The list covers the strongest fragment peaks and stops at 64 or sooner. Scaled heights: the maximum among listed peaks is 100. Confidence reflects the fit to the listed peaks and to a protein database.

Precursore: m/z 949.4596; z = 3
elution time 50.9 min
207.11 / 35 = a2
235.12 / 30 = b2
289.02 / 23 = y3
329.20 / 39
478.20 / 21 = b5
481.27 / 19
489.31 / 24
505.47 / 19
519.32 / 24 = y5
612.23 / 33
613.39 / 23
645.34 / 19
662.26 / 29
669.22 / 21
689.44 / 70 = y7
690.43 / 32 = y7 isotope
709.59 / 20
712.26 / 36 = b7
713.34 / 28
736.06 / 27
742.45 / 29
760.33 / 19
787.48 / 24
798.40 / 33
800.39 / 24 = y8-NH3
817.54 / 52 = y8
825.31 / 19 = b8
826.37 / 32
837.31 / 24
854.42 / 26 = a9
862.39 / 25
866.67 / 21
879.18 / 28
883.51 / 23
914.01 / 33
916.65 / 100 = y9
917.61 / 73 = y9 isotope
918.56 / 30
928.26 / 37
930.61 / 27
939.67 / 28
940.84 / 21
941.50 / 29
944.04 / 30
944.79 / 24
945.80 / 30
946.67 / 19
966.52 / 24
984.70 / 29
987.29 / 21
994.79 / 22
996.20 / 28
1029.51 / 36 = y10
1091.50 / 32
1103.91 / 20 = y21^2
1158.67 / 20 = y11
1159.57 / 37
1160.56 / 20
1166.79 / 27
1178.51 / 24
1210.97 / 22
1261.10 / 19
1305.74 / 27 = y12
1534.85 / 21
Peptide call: AYEGGYAIGAFNVNNM[Oxidation]EIVQGITEAAK
Posterior probability: 0.99
Modified residues: oxidation on M16 | Elemental formula: C125H192N32O42S | Calculated monoisotopic mass: 2845.3593 Da | Cleavages seen: 13 of 26 | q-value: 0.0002 | Precursor neutral mass: 2845.357 Da | Order not shown by the fragments: A1-Y2, E3-G5, G9-N15, G21-I22, T23-E24, A25-K27

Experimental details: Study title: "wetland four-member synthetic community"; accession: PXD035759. Conditions of this sample: organism: Ruminiclostridium cellulolyticum + Desulfovibrio vulgaris + Methanospirillum hungatei + Methanosaeta concilii; strain: H10 + Hildenborough + JF-1 + GP6; material: cells (quad-culture cell pellet); medium: modified VM medium with 10 g/L cellulose. Proteolysis was carried out with trypsin. Instrument: LTQ Orbitrap Elite; fragmentation: HCD. Fragment tolerance: 0.5 m/z.